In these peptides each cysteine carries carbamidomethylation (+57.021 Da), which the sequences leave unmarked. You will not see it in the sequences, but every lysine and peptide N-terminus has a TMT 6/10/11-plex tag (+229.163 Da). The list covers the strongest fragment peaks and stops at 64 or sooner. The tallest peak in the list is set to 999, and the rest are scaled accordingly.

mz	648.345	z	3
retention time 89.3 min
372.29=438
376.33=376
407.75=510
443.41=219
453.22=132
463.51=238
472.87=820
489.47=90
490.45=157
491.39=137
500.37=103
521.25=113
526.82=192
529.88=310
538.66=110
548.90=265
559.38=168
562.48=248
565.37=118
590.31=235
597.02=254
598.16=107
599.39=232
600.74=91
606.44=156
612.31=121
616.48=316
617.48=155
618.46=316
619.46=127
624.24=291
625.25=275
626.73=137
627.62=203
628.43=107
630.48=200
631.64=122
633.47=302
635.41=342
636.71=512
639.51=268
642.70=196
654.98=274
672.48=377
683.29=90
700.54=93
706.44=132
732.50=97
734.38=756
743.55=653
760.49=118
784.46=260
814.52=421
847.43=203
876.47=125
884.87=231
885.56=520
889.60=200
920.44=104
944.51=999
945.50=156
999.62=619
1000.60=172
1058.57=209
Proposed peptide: TS(+27.99)ILAAANPISGHYDR (prob. 0.55); T(+27.99)SILAAANPISGHYDR (prob. 0.35)
Precursor neutral mass: 1942.013 Da
Explained peaks (first sequence):
| m/z | ion |
|---|---|
| 453.22 | y3+ |
| 590.31 | y4+ |
| 734.38 | y6+ |
| 847.43 | y7+ |
| 944.51 | y8+ |
| 472.87 | y8++ |
| 1058.57 | y9+ |
| 529.88 | y9++ |
| 565.37 | y10++ |
| 600.74 | y11++ |
| 636.71 | y12++ |
| 559.38 | b3+ |
| 672.48 | b4+ |
| 743.55 | b5+ |
| 814.52 | b6+ |
| 885.56 | b7+ |
| 999.62 | b8+ |
| 548.90 | b9++ |
| 500.37 | b8++ or y14+++ |
| 642.70 | p-H2O+++ |
| 945.50 | y8+ 13C |
| 1000.60 | b8+ 13C |

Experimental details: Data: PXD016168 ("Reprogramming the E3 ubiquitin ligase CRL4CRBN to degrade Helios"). The sample was prepared from Homo sapiens. Experimental condition: run type: fraction series; strain: Jurkat; material: cells; health: T-cell acute lymphoblastic leukemia cell line; time: 4 hours; tmt channels: vehicle (DMSO) x3, ALV1 1 µM, ALV2 1 µM; fraction: 8. The proteins were cleaved with trypsin. Spectra were acquired by CID fragmentation; the instrument was Orbitrap Fusion Lumos. Fragment m/z values are accurate only to about 0.5.